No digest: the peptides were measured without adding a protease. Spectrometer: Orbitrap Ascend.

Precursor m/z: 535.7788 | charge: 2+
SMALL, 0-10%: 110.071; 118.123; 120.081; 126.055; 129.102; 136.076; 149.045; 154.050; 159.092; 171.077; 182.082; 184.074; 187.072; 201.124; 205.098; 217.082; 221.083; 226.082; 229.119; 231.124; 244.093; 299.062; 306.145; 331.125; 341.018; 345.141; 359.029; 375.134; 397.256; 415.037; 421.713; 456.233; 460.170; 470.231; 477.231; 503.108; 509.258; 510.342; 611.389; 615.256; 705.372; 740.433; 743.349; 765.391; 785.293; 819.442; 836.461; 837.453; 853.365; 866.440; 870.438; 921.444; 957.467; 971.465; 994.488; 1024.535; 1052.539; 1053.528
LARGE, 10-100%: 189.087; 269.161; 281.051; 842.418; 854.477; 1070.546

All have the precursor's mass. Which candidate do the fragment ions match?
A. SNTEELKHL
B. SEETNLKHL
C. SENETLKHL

The answer is C. Matches (b and y ions) = 4 for A, 6 for B and 10 for C.

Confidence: very strong
Identified fragments: 110.071 (Imm-H), 189.087 (a2), 217.082 (b2), 269.161 (y2), 331.125 (b3), 345.141 (int. NET), 397.256 (y3), 460.170 (b4), 470.231 (b8 2+), 510.342 (y4), 611.389 (y5), 740.433 (y6), 836.461 (y7-H2O), 837.453 (y7-NH3), 854.477 (y7), 921.444 (b8-H2O), 1070.546 (precursor)
Looks chimeric with: VEVKHGDTW (2+), giving 205.098 (y1), 229.119 (b2), 306.145 (y2), 615.256 (y5), 743.349 (y6), 765.391 (b7), 842.418 (y7), 866.440 (b8), 971.465 (y8)